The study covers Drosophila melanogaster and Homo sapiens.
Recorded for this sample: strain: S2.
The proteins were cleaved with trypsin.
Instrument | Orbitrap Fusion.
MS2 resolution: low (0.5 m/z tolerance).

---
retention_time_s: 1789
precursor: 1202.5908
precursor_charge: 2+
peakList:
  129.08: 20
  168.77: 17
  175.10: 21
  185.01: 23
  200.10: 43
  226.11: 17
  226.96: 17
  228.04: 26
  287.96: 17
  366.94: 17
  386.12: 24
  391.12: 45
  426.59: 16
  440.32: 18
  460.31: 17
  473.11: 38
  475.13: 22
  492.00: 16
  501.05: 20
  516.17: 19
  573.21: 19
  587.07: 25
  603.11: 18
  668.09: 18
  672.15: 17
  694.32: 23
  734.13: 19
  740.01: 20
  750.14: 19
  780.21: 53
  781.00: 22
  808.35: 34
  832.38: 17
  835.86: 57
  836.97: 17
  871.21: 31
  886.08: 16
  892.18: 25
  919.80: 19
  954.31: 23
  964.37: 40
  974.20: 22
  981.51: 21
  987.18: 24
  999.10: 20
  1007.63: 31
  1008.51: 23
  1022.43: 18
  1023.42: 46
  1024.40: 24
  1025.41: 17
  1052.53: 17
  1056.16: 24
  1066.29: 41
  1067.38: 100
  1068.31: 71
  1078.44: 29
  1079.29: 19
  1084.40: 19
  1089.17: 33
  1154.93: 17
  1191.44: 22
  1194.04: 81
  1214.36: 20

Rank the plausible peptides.
NLYTLEHNDIINALC[Carbamidomethyl]FSPNR
P(correct): 99%

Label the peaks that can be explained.
175.10 y_1, 200.10 a_2, 228.04 b_2, 386.12 y_3, 391.12 b_3, 473.11 y_4, 475.13 b_4-NH3, 780.21 y_6, 835.86 y_14++, 871.21 b_7, 964.37 y_8, 1007.63 y_17++, 1078.44 y_9, 1079.29 y_9 iso1, 1089.17 y_18++, 1191.44 y_10, 1194.04 parent-H2O++

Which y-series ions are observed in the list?
y1, y3, y4, y6, y8, y9, y10, y14, y17 and y18.

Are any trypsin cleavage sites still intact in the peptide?
There are none.